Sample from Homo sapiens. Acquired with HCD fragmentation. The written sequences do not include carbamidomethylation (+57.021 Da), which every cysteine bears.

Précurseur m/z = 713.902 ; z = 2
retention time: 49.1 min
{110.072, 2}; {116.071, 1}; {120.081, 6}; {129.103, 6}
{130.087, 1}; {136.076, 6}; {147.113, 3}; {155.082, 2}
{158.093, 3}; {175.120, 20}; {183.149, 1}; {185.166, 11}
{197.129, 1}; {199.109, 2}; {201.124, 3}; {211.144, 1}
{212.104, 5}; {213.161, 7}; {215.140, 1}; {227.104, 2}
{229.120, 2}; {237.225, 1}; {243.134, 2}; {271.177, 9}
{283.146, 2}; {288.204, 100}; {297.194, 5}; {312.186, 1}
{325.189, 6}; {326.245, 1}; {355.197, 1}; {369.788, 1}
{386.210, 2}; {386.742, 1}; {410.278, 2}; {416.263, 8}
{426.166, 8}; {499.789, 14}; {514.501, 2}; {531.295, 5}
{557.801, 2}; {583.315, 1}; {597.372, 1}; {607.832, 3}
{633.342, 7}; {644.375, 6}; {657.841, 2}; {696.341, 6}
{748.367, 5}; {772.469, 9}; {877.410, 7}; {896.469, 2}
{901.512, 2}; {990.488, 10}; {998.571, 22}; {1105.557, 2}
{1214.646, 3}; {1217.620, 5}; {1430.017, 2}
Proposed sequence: VITDPEKLDQIR
How sure: 0.99
Competing matches: n/a
PTMs: none; Monoisotopic mass: 1425.7827 Da; Bond coverage: 9 of 11; From protein: T-complex protein 1 subunit alpha (TCP1, P17987); Protein positions: 253-264; Protein's organism: Homo sapiens; Residues the ladder does not order: V1-I2, T3-D4
Assignments:
158.093 y1-NH3
175.120 y1
185.166 a2
197.129 int IT-H2O
199.109 int PE-CO
201.124 int LD-CO
213.161 b2
215.140 int IT
227.104 int PE
229.120 int LD
271.177 y2-NH3
288.204 y2
355.197 int PEK
386.742 y6++
416.263 y3
499.789 y8++
531.295 y4
583.315 int PEKLD
607.832 y10++
644.375 y5
772.469 y6
901.512 y7
998.571 y8
1214.646 y10